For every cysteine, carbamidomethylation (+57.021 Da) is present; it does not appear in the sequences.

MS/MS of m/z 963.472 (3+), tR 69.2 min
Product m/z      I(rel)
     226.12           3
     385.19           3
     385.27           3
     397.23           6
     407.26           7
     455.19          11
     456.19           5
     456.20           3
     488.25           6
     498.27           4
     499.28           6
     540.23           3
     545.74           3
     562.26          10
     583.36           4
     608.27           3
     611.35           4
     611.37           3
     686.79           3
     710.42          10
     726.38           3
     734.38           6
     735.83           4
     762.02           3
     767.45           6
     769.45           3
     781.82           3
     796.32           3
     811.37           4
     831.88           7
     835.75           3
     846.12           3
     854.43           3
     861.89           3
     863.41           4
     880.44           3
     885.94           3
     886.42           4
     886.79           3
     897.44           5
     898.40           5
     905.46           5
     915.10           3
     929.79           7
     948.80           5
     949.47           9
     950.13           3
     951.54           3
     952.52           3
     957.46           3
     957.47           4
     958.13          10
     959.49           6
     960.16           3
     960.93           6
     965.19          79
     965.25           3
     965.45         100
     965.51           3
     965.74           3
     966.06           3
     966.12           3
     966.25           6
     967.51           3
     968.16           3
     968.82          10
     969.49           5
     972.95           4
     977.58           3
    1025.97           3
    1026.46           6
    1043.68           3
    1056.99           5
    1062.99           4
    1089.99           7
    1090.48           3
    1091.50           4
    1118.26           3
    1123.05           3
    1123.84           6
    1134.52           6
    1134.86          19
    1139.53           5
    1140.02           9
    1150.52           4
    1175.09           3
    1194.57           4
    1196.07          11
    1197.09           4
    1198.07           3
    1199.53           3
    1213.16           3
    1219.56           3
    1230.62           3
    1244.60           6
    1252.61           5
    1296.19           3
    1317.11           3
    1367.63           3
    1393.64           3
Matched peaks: b3 = 385.19; y3 = 407.26; b4 = 498.27; b5 = 611.35; b6 = 710.42; y6 = 734.38; b7 = 767.45; y7 = 863.41; y23+++ = 897.44; b16++ = 905.46; y24+++ = 929.79; precursor-H2O+++ = 957.47; y17++ = 1025.97; y19++ = 1089.99; y20++ = 1139.53; y20++ iso1 = 1140.02; y21++ = 1196.07; y22++ = 1252.61
Candidates:
1. TPWIIVGAHRPMYASETDEPDDFIK (0.90)
Modified residues: none; Molecular formula: C131H194N32O40S; Calculated monoisotopic mass: 2887.3851 Da; Matched intensity: 17%; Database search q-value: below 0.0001; Residues whose order the peaks leave open: H9-E16, T17-D18, P20-D22, F23-K25

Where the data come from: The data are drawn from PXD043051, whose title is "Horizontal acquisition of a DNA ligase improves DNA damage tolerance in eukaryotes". Taxonomy: Adineta vaga. The protein sample was treated with trypsin for digestion. The instrument was timsTOF Pro.